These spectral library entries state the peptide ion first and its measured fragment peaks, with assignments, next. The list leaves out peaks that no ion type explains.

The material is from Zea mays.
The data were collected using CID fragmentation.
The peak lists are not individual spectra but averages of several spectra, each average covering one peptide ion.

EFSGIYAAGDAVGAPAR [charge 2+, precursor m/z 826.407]
343.207 58 <y3> / 421.165 30 <b4> / 471.258 30 <y5> / 506.255 38 <a5> / 516.236 37 <b5-H2O> /
534.246 41 <b5> / 641.359 14 <y7> / 697.306 48 <b6> / 740.348 28 <a7> / 756.389 23 <y8> /
768.345 35 <b7> / 813.408 86 <y9> / 839.381 27 <b8> / 840.396 24 <b8 M+1> / 884.447 63 <y10> /
955.485 100 <y11> / 1082.460 16 <b11> / 1118.545 83 <y12>
Confidence in the match: near certain, 99%

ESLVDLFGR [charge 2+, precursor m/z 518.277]
312.148 12 <b3-H2O> / 362.177 3 <y3-NH3> / 379.199 17 <y3> / 475.252 9 <y4-NH3> / 492.287 26 <y4> /
544.245 3 <b5> / 590.285 4 <y5-NH3> / 607.304 100 <y5> / 706.378 72 <y6> / 802.425 2 <y7-NH3> /
819.454 29 <y7> / 820.468 6 <y7 M+1> / 888.487 7 <y8-H2O> / 906.489 4 <y8>
Confidence in the match: near certain, 99%

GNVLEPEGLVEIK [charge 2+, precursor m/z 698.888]
271.134 16 <b3> / 384.218 10 <b4> / 389.234 3 <y3> / 397.203 4 <PEGL internal> / 442.749 6 <y8++> /
485.262 7 <a5> / 488.299 6 <y4> / 496.233 7 <b5-NH3> / 496.267 3 <PEGLV internal> / 513.258 13 <b5> /
658.404 8 <y6> / 787.447 4 <y7> / 884.497 100 <y8> / 995.524 7 <y9-H2O> / 1013.537 36 <y9> /
1120.544 14 <b11-NH3> / 1126.619 21 <y10>
Confidence in the match: near certain, 99%

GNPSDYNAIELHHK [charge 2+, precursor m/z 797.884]
300.113 14 <PSD internal> / 301.112 6 <PSD internal M+1> / 421.226 10 <y3> / 471.177 14 <b5> / 534.310 15 <y4> /
663.339 25 <y5> / 664.351 12 <y5 M+1> / 712.341 100 <y12++> / 769.359 6 <y13++> / 776.435 20 <y6> /
788.875 10 <parent-H2O++> / 789.353 13 <parent-NH3++> / 789.859 19 <parent-NH3++ M+1> / 790.363 22 <parent-NH3++ M+2> / 802.294 7 <b8-NH3> /
847.460 9 <y7> / 848.467 9 <y7 M+1> / 932.393 10 <b9> / 961.509 19 <y8> / 1124.578 11 <y9> /
1239.615 7 <y10> / 1326.625 4 <y11>
Confidence in the match: near certain, 99%